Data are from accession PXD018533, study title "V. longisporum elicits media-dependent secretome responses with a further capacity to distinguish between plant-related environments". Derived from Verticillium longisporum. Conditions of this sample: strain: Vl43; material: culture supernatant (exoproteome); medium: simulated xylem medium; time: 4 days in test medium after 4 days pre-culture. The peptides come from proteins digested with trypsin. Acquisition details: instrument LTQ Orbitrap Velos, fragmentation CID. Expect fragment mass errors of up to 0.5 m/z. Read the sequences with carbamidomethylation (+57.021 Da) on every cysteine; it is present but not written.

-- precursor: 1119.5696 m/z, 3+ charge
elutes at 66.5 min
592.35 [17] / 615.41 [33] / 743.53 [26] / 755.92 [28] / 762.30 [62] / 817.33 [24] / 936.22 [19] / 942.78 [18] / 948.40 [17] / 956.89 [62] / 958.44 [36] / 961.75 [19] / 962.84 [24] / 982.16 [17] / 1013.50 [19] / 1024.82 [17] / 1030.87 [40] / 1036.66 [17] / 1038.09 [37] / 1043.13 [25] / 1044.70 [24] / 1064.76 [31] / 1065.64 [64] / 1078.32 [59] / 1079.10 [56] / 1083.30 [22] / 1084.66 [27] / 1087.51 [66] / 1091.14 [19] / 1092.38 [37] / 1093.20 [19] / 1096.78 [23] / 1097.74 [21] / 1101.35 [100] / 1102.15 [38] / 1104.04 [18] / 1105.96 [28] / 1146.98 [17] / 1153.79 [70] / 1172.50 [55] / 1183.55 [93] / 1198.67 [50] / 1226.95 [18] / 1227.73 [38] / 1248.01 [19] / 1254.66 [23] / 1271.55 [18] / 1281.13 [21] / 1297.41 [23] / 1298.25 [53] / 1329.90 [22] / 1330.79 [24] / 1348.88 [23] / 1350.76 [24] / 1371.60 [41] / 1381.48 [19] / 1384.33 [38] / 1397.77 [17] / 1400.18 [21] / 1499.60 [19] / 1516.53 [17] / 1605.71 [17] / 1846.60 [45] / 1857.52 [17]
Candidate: NDPSLSDNSLAIIDDLYIDVPQPVFPNSGIK [strong, 90%]
Formula: C150H234N36O51; Precursor mass error: +1.4 ppm; Explained intensity: 32%; Bonds covered: 9 of 30; Protein match: Carboxylic ester hydrolase (BN1708_010255, A0A0G4KPQ8); Protein's organism: Verticillium longisporum; Observed mass: 3355.687 Da; Order not fixed by the main ion series: N1-I12, I13-Y17, P21-Q22, P23-V24, P26-I30
Assigned peaks:
1183.55 y11
1087.51 b20(2+)
1065.64 y19(2+)
762.30 y7
1298.25 b24(2+)
1846.60 b17
1371.60 b25(2+)
1227.73 b12
1038.09 b19(2+)
958.44 y9
615.41 y6
755.92 y14(2+)
592.35 y11(2+)
1605.71 b30(2+)
1397.77 y13